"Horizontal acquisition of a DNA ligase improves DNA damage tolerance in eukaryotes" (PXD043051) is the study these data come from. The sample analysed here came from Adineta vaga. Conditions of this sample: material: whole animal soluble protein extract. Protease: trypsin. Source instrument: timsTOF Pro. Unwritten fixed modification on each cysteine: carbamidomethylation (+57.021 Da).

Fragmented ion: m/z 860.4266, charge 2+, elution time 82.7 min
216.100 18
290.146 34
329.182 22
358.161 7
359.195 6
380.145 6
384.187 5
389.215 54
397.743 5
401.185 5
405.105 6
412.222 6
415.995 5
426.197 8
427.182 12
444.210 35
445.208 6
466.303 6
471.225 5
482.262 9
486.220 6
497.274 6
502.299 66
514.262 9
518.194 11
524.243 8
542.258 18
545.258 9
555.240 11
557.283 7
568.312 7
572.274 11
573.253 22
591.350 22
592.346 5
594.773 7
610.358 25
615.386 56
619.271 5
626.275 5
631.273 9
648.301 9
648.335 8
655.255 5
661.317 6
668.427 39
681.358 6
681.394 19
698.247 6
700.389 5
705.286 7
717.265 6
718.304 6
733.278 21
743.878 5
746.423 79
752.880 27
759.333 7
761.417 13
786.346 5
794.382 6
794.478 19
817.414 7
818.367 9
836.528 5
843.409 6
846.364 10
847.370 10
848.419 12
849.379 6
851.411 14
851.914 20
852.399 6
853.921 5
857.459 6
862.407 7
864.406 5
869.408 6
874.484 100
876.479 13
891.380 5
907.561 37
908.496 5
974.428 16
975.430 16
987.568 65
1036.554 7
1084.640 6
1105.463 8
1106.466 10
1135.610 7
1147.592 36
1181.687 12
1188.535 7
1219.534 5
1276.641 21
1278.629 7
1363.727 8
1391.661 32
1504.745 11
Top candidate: SQLDECLQMLLVDR
Est. probability: 65%
Alternative assignments: SQIDECLQMLLVDR (30%)
Leucine and isoleucine cannot be told apart here.
Neutral mass: 1718.839 Da
Annotation for the first candidate: 216.100 b2 | 290.146 y2 | 329.182 b3 | 358.161 internal LDE | 389.215 y3 | 405.105 internal DEC | 426.197 b4-18 | 427.182 b4-17 | 444.210 b4 | 486.220 internal QLDE | 502.299 y4 | 518.194 internal LDEC | 545.258 a5 | 555.240 b5-18 | 573.253 b5 | 615.386 y5 | 705.286 a6 | 733.278 b6 | 743.878 y12-18^2+ | 746.423 y6 | 752.880 y12^2+ | 818.367 a7 | 846.364 b7 | 847.370 b7 isotope | 851.411 parent-18^2+ | 851.914 parent-17^2+ | 857.459 y7-17 | 874.484 y7 | 974.428 b8 | 975.430 b8 isotope | 987.568 y8 | 1105.463 b9 | 1106.466 b9 isotope | 1147.592 y9 | 1276.641 y10 | 1391.661 y11 | 1504.745 y12